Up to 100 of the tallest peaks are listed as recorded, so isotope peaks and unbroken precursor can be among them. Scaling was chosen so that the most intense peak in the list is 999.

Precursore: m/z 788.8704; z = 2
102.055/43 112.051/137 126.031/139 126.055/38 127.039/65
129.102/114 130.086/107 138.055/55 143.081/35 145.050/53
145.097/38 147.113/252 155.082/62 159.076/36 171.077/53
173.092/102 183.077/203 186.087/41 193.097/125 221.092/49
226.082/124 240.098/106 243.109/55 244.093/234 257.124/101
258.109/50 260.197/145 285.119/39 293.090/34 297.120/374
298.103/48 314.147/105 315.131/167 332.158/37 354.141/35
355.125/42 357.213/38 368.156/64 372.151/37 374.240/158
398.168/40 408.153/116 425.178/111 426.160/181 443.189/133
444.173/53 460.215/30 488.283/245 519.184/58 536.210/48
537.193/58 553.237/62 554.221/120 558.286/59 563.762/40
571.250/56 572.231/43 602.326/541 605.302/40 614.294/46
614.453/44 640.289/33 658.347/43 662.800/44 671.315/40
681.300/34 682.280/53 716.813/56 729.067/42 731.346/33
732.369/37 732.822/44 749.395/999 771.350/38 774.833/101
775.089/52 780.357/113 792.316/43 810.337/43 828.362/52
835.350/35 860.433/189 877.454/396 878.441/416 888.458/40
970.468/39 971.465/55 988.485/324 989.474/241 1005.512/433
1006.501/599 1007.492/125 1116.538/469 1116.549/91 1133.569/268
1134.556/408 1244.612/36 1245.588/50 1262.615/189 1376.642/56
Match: EANQQQQ(deam)FNNNIK
Confidence: 80%
Not ruled out: EANQQQ(deam)QFNNNIK (prob. 15%)
The doubt is over which residue is modified.
Protein match: Spectrin alpha chain (A0A913XIN2)
Position in protein: 1602-1614
Organism: Exaiptasia diaphana
Fragment ions (top candidate): a1+ at 102.055, y1-H2O+ at 129.102, y1-NH3+ at 130.086, y1+ at 147.113, a2+ at 173.092, b2-H2O+ at 183.077, AN internal at 186.087, NQ internal at 243.109, QQ internal at 257.124, QQ(deam) internal at 258.109, y2+ at 260.197, b3-H2O+ at 297.120, b3-NH3+ at 298.103, ANQ internal at 314.147, b3+ at 315.131, y3-NH3+ at 357.213, y3+ at 374.240, b4-H2O+ at 425.178, b4-NH3+ at 426.160, b4+ at 443.189, y4+ at 488.283, b5-H2O+ at 553.237, b5-NH3+ at 554.221, b5+ at 571.250, y5+ at 602.326, b6-H2O+ at 681.300, b6-NH3+ at 682.280, y6-NH3+ at 732.369, y6+ at 749.395, parent-NH3++ at 780.357, b7-H2O+ at 810.337, y7+ at 878.441, y8-NH3+ at 989.474, y8+ at 1006.501, y8+ isotope at 1007.492, y9+ at 1134.556, y10-NH3+ at 1245.588, y10+ at 1262.615

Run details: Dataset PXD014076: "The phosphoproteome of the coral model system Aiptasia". The specimen is from Exaiptasia diaphana. Urea lysis, FASP trypsin/Lys-C digestion, high pH reversed-phase fractionation, TiO2 phosphopeptide enrichment, nanoLC on C18 with Q Exactive HF (DDA) or Orbitrap Fusion Lumos (DIA). Sample conditions: material: whole anemones; extract: TiO2 phosphopeptide enrichment after high pH fractionation. Peptides were generated by digestion with trypsin. Fragments with a clear isotope pattern were recalculated as singly charged ions.